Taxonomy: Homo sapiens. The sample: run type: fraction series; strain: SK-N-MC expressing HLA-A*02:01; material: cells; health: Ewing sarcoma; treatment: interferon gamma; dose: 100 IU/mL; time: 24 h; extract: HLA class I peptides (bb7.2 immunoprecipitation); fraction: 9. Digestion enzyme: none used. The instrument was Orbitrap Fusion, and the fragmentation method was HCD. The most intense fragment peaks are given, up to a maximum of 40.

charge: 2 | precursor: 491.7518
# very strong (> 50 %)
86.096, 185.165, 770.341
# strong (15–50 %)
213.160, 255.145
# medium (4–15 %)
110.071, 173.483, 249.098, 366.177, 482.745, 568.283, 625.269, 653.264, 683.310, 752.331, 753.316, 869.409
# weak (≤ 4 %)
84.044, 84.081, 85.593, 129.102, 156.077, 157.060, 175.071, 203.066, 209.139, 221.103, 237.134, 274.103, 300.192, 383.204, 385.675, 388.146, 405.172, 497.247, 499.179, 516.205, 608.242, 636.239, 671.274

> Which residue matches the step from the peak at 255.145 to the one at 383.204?
The spacing comes out at 128.059. That corresponds to glutamine (Q), residue mass 128.059.

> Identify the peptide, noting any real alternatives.
LVSDANQHV - 99%

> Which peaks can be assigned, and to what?
- y7, 770.341
- a2, 185.165
- imm. L/I, 86.096
- b2, 213.160
- y2, 255.145
- imm. H, 110.071
- p-H2O²⁺, 482.745
- y5, 568.283
- y6, 683.310
- y8, 869.409
- y3-NH3, 366.177
- y7-NH3, 753.316
- y7-H2O, 752.331
- y4, 497.247
- int(SD), 203.066
- y7²⁺, 385.675
- int(SDA), 274.103
- y2-H2O, 237.134
- imm. Q-NH3, 84.044
- int(SD-CO), 175.071
- b3, 300.192
- y3, 383.204
- int(SDAN), 388.146

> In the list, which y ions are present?
y2, y3, y4, y5, y6, y7 and y8.

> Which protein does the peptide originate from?
Serine/threonine-protein phosphatase 2A 65 kDa regulatory subunit A alpha isoform (PPP2R1A, P30153), residues 333 to 341.